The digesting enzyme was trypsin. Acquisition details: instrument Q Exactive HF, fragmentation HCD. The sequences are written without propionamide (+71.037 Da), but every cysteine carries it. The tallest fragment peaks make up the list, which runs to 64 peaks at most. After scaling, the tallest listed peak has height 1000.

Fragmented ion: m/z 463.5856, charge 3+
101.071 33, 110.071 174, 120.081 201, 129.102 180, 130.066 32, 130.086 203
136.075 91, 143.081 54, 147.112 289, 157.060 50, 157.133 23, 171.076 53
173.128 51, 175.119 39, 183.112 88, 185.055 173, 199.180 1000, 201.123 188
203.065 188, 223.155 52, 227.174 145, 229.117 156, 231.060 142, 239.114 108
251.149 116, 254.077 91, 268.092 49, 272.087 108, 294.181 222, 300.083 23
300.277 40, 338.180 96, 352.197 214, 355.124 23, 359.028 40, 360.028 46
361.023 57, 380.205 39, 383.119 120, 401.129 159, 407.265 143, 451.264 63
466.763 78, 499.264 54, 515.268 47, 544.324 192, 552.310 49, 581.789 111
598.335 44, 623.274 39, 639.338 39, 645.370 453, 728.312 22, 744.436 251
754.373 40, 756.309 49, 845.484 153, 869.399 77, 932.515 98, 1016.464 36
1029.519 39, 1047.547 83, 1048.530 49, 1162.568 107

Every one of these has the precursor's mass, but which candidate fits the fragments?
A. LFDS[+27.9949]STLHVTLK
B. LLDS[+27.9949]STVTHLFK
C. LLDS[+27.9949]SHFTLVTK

Best fit: B

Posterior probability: 90%
Labelled peaks: 110.07 [imm(H)], 120.08 [imm(F)], 129.10 [y1-H2O], 130.09 [y1-NH3], 147.11 [y1], 173.13 [int TV-CO], 183.11 [int TV-H2O], 185.06 [int S[+27.9949]S-H2O], 199.18 [a2], 201.12 [int TV], 203.07 [int S[+27.9949]S], 223.16 [int HL-CO], 227.17 [b2], 229.12 [int LD], 231.06 [int DS[+27.9949]], 239.11 [int TH], 251.15 [int HL], 294.18 [y2], 338.18 [int VTH], 352.20 [int THL], 407.27 [y3], 451.26 [int VTHL], 466.76 [y8++], 499.26 [int THLF], 515.27 [y9-H2O++], 544.32 [y4], 581.79 [y10++], 645.37 [y5], 744.44 [y6], 845.48 [y7], 932.52 [y8], 1047.55 [y9], 1162.57 [y10]